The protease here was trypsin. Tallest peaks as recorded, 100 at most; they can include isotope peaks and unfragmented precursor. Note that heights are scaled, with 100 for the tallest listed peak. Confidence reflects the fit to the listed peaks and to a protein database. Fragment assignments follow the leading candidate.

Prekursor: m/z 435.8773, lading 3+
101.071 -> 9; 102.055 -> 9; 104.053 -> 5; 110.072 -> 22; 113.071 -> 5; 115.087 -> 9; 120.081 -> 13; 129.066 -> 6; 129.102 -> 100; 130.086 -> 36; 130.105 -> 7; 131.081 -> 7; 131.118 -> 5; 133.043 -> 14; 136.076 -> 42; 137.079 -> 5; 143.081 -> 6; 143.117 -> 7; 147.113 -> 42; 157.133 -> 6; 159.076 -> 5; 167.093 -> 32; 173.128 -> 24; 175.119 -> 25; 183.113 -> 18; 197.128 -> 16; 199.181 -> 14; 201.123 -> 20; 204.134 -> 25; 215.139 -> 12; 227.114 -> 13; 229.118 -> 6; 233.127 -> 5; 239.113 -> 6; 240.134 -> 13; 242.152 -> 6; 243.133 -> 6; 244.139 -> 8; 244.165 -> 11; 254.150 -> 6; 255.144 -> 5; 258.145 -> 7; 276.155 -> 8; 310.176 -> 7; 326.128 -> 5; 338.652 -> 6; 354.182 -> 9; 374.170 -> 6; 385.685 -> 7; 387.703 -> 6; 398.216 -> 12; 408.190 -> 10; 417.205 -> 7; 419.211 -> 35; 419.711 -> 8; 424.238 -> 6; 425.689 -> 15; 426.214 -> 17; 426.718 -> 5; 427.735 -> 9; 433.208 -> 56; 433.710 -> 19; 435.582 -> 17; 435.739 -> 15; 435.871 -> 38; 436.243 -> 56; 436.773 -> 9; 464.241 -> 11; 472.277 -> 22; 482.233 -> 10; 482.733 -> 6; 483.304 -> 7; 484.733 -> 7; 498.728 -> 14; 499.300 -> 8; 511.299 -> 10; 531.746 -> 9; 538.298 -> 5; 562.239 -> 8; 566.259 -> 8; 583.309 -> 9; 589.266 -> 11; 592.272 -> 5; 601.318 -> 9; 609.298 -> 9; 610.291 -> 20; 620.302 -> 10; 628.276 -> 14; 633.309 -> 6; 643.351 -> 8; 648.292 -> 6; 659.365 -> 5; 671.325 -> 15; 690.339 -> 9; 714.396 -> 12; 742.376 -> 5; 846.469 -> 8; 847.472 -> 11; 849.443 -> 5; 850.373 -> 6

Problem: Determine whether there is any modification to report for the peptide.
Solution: Yes, this peptide has carbamidomethylation on C6 and carbamidomethylation on H7.

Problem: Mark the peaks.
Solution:
147.113,y1 +K
310.176,y2 +Y
531.746,y8++
244.139,b2 +SR
398.216,b4 +PG
511.299,b5 +L
671.325,b6 +C(+57.02)
433.208,b7++ +H(+57.02)
498.728,b8++ +M
129.102,y1-H2O
130.086,y1-NH3
227.114,b2-NH3
483.304,a5
104.053,immonium M
110.072,immonium H
133.043,immonium C(cam)
136.076,immonium Y
130.105,y1-H2O isotope
137.079,immonium Y isotope
433.710,b7++ isotope

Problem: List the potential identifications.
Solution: SRPGLC(+57.02)H(+57.02)MYK
Probability: 0.85

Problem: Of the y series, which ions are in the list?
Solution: y1, y2 and y8.

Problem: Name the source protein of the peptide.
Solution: Isoform 4 of Myelin basic protein (Mbp, P04370-4), residues 74 to 83.